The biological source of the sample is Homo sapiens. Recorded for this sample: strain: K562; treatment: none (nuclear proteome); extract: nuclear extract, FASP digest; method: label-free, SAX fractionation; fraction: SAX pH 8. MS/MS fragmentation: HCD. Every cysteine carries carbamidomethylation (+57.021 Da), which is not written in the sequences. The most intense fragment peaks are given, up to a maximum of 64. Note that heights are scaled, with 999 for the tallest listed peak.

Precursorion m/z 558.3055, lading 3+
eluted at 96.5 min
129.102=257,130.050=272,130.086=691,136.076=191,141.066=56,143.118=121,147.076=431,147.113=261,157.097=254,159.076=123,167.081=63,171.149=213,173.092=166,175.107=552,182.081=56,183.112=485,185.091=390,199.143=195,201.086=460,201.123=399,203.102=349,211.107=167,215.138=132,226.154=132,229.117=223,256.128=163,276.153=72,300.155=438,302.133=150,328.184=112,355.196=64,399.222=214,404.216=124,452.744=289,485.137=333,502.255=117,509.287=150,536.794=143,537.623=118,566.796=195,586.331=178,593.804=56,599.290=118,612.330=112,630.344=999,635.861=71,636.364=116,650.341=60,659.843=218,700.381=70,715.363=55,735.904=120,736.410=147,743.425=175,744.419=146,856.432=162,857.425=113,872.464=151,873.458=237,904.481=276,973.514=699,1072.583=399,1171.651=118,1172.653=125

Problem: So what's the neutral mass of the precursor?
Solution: Applying (m/z − 1.00728) × 3 yields 1671.895 Da.

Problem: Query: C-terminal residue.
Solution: Lysine (K)

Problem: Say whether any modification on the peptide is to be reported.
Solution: No, nothing to report.

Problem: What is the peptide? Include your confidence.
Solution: TTAEVVVTEIPKEEK (confident, 99%)

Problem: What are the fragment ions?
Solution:
  129.102 y1-H2O
  130.086 y1-NH3
  147.113 y1
  171.149 VV-CO internal
  173.092 TA internal
  175.107 a2
  183.112 VT-H2O internal
  185.091 b2-H2O
  199.143 VV internal
  201.086 AE internal
  201.123 VT internal
  203.102 b2
  211.107 EV-H2O internal
  226.154 PK internal
  229.117 EV internal
  256.128 b3-H2O
  276.153 y2
  300.155 AEV internal
  302.133 TAE internal
  328.184 EVV internal
  355.196 PKE internal
  399.222 AEVV internal
  502.255 b5
  536.794 y9^2
  586.331 y10^2
  612.330 y5-H2O
  630.344 y5
  635.861 y11^2
  700.381 b7
  735.904 y13^2
  736.410 y13^2 isotope
  743.425 y6
  872.464 y7
  973.514 y8
  1072.583 y9
  1171.651 y10
  1172.653 y10 isotope

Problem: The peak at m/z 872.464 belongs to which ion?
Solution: At m/z 872.464: y7, corresponding to the last 7 residues (EIPKEEK), charge 1+.

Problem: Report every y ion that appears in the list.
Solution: y1, y2, y5, y6, y7, y8, y9, y10, y11 and y13.

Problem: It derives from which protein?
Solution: 60 kDa heat shock protein, mitochondrial (HSPD1, P10809), residues 540 to 554.